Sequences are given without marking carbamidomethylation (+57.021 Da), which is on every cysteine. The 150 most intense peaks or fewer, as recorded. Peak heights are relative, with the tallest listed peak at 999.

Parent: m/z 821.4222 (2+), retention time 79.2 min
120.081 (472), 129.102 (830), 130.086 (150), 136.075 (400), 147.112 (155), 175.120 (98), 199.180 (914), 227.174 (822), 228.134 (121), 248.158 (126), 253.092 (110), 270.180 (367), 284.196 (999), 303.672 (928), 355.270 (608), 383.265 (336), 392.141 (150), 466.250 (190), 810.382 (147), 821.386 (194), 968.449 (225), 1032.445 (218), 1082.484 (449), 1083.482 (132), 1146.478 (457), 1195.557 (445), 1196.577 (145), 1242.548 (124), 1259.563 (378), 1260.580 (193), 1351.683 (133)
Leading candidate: ILGVLNGTSNFM[Oxidation]MTK
Estimated confidence: moderate, 75%
Other contenders: ILGVLNGTSNFMM[Oxidation]TK [very weak, 20%]
Precursor neutral mass: 1640.830 Da
Peak identities for the first candidate: 147.112: y1+ +K, 248.158: y2+ +T, 1032.445: y9+, 1146.478: y10+ +N, 1259.563: y11+ +L, 227.174: b2+ +IL, 284.196: b3+ +G, 383.265: b4+ +V, 129.102: y1-H2O+, 130.086: y1-NH3+, 810.382: y7-CH4SO+, 968.449: y9-CH4SO+, 1082.484: y10-CH4SO+, 1242.548: y11-NH3+, 199.180: a2+, 355.270: a4+, 228.134: int. LN, 270.180: int. LGV, 120.081: F immonium, 1083.482: y10-CH4SO+ 13C

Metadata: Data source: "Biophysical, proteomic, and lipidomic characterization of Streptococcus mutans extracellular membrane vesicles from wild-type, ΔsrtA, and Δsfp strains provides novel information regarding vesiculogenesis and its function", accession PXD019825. Organism(s): Streptococcus mutans serotype C. Sample conditions: material: cytoplasmic membrane; medium: Terleckyj defined medium; genotype: wild type. The sample was digested using trypsin. Instrument = Q Exactive HF.